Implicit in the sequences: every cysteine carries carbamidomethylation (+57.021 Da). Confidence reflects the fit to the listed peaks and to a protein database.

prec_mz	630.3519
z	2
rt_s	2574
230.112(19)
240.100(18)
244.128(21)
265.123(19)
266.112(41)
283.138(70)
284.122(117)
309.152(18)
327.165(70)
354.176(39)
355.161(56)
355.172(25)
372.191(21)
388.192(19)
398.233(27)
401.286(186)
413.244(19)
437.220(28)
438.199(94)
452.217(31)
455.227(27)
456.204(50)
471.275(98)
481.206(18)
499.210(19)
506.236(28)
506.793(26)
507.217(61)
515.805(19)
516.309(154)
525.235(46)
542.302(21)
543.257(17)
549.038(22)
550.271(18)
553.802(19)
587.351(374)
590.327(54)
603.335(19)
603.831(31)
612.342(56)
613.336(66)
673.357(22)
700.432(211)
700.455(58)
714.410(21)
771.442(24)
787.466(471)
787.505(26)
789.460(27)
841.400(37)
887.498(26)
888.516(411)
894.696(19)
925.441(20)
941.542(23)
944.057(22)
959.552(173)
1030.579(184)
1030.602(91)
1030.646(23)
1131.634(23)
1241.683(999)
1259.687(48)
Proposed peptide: QTAATSLADILR
ID confidence: confident
Modified residues: none
Formula: C53H94N16O19
Mass error: +0.9 ppm
Share of listed intensity explained: 56%
Protein: TonB-dependent receptor (CCNA_00028, A0A0H3C5S7)
Residues: 94-105
Taxon: Caulobacter vibrioides
Measured neutral mass: 1258.689 Da
Peptide ends: one end was not made by the enzyme
Stretches of unproven order: I10-R12
Annotated peaks: 787.466 -> y(7), 888.516 -> y(8), 587.351 -> y(5), 700.432 -> y(6), 401.286 -> y(3), 1030.579 -> y(10), 959.552 -> y(9), 516.309 -> y(4), 284.122 -> b(3)-NH3, 471.275 -> y(9)-H2O 2+, 283.138 -> b(3)-H2O, 355.161 -> b(4)-NH3, 456.204 -> b(5)-NH3, 1259.687 -> precursor, 354.176 -> b(4)-H2O, 841.400 -> b(9)-H2O, 455.227 -> b(5)-H2O, 506.793 -> y(10)-H2O 2+, 941.542 -> y(9)-H2O, 1131.634 -> y(11), 673.357 -> b(7), 372.191 -> b(4), 244.128 -> internal TAA, 515.805 -> y(10) 2+, 230.112 -> b(2)

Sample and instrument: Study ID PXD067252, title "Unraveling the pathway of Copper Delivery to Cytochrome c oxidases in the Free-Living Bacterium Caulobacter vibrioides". Organism: Caulobacter vibrioides NA1000. Recorded for this sample: strain: NA1000; material: whole cells. Protein cleavage by trypsin. These spectra were measured on timsTOF Pro.